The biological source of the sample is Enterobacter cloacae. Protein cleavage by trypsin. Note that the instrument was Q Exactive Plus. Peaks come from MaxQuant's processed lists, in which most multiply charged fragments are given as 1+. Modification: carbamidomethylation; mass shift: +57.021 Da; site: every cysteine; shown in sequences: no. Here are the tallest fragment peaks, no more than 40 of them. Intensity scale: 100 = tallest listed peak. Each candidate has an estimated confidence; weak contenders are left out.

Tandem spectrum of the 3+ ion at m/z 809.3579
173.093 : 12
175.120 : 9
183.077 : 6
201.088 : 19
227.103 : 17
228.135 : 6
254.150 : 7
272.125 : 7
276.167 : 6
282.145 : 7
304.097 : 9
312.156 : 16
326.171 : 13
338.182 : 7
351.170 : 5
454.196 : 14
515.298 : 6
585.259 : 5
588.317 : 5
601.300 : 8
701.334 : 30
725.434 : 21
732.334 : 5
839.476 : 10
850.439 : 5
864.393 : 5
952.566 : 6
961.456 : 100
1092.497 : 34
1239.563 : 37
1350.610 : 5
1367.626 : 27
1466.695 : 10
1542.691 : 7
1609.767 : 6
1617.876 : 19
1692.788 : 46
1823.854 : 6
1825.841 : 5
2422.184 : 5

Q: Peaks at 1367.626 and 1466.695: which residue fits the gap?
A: The gap equals 99.069 and corresponds to valine (V), which has a residue mass of 99.068.

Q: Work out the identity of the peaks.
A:
* 175.12 = y1 +R
* 338.18 = y2 +Y
* 701.33 = y5 +PHE
* 351.17 = y5^2
* 864.39 = y6 +Y
* 961.46 = y7 +P
* 1092.50 = y8 +M
* 1239.56 = y9 +F
* 1367.63 = y10 +Q
* 1466.70 = y11 +V
* 1692.79 = y13 +PE
* 201.09 = b2 +EA
* 1350.61 = y10-NH3
* 183.08 = b2-H2O
* 282.15 = b3-H2O
* 454.20 = b5-H2O
* 173.09 = a2
* 227.10 = int PE
* 228.14 = int VQ
* 272.13 = int VDG
* 304.10 = int DGM
* 326.17 = int PEV
* 601.30 = int PEVQF

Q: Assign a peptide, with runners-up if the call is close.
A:
1. EAVDGMMPEVQFMPYPHEYR (99%)

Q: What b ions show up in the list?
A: b2.

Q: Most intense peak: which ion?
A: The identity of the m/z 961.456 peak is y7: the last 7 residues (PYPHEYR), charge 1+.